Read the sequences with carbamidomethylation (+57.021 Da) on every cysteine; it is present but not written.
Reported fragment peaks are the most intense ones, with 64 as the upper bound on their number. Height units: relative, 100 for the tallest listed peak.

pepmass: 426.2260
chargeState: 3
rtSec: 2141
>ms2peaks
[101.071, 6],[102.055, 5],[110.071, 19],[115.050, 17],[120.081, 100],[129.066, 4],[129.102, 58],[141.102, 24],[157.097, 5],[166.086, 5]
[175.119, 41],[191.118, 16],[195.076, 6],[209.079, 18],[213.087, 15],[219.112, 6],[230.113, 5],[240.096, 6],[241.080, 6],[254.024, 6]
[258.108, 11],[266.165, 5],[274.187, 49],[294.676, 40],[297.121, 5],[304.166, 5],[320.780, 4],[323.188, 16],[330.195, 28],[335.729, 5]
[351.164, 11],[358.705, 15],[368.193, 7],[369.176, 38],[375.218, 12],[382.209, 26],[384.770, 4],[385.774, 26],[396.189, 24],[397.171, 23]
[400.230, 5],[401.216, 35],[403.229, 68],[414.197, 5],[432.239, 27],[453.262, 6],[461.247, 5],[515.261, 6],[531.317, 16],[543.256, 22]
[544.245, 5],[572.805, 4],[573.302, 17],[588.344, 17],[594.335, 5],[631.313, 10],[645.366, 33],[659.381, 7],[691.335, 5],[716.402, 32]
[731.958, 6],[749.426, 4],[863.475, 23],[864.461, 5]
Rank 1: QEGVFAK(gg)EVR (99%)
PTMs: a diglycine remnant of ubiquitin on K7 | Formula: C55H89N17O18 | Cleavages seen: 7 of 9 | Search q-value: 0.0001 | From protein: Fatty acid synthase (Fasn, P19096) | Residues: 667-676 | Neutral mass: 1275.656 Da | Order taken from the database: Q1-E2, G3-V4
Interpreted peaks:
m/z 101.071: a1
m/z 102.055: immonium E
m/z 120.081: immonium F
m/z 129.102: int. GV-CO
m/z 157.097: int. GV
m/z 175.119: y1
m/z 191.118: int. FA-CO
m/z 219.112: int. FA
m/z 230.113: a2
m/z 240.096: b2-H2O
m/z 241.080: b2-NH3
m/z 258.108: b2
m/z 274.187: y2
m/z 297.121: b3-H2O
m/z 304.166: int. GVF
m/z 323.188: y4 2+
m/z 358.705: y5 2+
m/z 396.189: b4-H2O
m/z 397.171: b4-NH3
m/z 403.229: y3
m/z 414.197: b4
m/z 432.239: y6 2+
m/z 461.247: int. FAK(gg)
m/z 543.256: b5-H2O
m/z 645.366: y4
m/z 716.402: y5
m/z 863.475: y6

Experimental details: This sample is of Mus musculus origin. Cleaved with trypsin. The measurements used Q Exactive as the mass spectrometer and HCD for fragmentation.